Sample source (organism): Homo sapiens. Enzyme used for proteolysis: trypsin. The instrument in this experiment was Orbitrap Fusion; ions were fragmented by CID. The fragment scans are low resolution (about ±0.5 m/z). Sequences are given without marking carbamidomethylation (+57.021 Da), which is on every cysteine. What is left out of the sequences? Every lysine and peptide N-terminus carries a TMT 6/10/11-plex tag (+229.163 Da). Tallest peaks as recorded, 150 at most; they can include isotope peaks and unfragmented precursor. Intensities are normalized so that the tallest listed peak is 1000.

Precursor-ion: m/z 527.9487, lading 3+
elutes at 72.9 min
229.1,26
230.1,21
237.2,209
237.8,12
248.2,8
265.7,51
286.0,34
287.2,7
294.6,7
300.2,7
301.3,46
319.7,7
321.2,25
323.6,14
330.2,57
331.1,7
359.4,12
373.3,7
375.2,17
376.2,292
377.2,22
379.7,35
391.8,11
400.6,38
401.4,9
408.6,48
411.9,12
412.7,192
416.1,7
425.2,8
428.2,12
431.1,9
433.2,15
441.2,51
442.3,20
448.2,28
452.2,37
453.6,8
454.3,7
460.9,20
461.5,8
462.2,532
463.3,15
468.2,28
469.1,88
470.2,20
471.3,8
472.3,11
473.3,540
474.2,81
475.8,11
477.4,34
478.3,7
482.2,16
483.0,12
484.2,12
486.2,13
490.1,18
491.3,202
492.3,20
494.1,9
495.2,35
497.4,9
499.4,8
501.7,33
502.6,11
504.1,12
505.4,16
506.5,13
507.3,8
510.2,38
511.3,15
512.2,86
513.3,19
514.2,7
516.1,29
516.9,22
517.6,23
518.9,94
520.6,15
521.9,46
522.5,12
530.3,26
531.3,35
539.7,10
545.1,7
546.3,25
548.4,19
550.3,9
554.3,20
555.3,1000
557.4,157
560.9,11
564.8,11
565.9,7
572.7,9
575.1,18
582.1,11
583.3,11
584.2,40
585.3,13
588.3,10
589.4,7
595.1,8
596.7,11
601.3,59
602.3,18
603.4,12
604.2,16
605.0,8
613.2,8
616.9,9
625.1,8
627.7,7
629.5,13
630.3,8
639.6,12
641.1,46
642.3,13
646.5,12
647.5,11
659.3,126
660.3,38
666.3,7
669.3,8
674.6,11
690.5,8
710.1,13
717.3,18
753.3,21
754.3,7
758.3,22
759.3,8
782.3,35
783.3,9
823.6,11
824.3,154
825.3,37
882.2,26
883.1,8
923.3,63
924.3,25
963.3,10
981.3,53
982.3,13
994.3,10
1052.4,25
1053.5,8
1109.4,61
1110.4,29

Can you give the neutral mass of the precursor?
Neutral mass: 1580.824 Da; formula: (m/z − 1.00728) × 3.

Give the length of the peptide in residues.
Length: 9 residues.

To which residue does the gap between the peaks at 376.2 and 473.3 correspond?
The match is proline (P): gap 97.1, residue mass 97.1.

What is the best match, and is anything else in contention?
LEQYCGEPK (strong)

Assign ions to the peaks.
y1+ +K (376.2) | y2+ +P (473.3) | y2++ (237.2) | y4+ +GE (659.3) | y4++ (330.2) | b5+ (923.3) | b5++ (462.2) | b7+ +GE (1109.4) | b7++ (555.3) | y1+ isotope (377.2) | y2+ isotope (474.2) | y4+ isotope (660.3) | b5+ isotope (924.3)

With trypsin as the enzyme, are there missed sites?
Count: 0.

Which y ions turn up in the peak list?
y1, y2 and y4.

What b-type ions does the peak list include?
b5 and b7.

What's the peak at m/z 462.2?
The ion observed at m/z 462.2 is b5++. It represents the first 5 residues (LEQYC), charge 2+.